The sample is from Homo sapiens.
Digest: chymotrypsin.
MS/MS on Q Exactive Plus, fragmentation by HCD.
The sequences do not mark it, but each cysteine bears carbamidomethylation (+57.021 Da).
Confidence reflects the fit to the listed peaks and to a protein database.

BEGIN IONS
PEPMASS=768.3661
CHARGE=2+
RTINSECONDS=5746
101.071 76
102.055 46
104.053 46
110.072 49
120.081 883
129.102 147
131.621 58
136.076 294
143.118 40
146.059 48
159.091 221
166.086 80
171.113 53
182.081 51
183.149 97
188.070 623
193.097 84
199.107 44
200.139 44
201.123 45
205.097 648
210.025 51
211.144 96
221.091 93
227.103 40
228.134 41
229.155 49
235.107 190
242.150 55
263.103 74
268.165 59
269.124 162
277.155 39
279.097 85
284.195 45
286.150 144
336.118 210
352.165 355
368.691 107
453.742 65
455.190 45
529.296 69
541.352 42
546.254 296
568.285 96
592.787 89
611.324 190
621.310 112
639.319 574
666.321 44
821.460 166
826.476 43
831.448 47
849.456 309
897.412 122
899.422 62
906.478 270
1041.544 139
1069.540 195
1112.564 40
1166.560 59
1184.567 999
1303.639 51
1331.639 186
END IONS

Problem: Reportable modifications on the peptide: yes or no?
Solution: No, none to report.

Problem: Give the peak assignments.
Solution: a1 (102.055) | imm(F) (120.081) | imm(Y) (136.076) | LG-CO internal (143.118) | imm(W) (159.091) | LG internal (171.113) | PL-CO internal (183.149) | GY-CO internal (193.097) | y1 (205.097) | PL internal (211.144) | GY internal (221.091) | DF-CO internal (235.107) | DF internal (263.103) | PLG internal (268.165) | b2-NH3 (269.124) | YD internal (279.097) | b2 (286.150) | GYD internal (336.118) | y2 (352.165) | b8++ (368.691) | b10++ (453.742) | PLGYD internal (546.254) | b6 (568.285) | b12++ (592.787) | a7 (611.324) | b7-H2O (621.310) | b7 (639.319) | b13++ (666.321) | a9 (821.460) | b9-H2O (831.448) | b9 (849.456) | y7 (897.412) | b10 (906.478) | a11 (1041.544) | b11 (1069.540) | b12-H2O (1166.560) | b12 (1184.567) | a13 (1303.639) | b13 (1331.639)

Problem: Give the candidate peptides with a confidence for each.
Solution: ERPGGAAPLGYDFW, 99%

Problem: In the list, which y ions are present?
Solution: y1, y2 and y7.

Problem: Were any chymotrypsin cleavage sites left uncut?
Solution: Yes, 3; the enzyme did not cut after L9, Y11 and F13.